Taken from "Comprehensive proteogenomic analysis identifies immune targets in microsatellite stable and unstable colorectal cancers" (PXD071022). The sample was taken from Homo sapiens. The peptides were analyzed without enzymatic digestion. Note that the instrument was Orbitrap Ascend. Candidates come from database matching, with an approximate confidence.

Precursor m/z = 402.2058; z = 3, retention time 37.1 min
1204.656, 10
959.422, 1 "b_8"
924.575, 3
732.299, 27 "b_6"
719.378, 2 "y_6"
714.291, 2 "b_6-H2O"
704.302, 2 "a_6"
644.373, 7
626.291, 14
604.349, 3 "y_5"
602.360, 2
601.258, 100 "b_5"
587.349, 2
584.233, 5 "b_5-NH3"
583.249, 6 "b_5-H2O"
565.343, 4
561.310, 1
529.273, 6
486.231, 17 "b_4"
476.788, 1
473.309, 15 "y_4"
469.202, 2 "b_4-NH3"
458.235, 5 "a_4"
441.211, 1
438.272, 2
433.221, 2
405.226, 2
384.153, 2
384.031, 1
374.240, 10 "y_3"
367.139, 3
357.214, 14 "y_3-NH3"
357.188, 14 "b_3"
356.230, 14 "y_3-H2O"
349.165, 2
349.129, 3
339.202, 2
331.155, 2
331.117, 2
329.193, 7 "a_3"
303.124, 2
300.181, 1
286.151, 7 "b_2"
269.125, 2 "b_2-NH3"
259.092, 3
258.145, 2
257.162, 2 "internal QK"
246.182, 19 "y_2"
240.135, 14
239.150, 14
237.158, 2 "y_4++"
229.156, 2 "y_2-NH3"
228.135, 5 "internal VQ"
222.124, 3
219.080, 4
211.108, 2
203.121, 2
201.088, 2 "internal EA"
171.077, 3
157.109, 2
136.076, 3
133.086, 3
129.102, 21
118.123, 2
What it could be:
#1 REAEDMVQKV, 0.99
Calculated monoisotopic mass: 1203.5918 Da
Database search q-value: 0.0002
Neutral mass: 1203.596 Da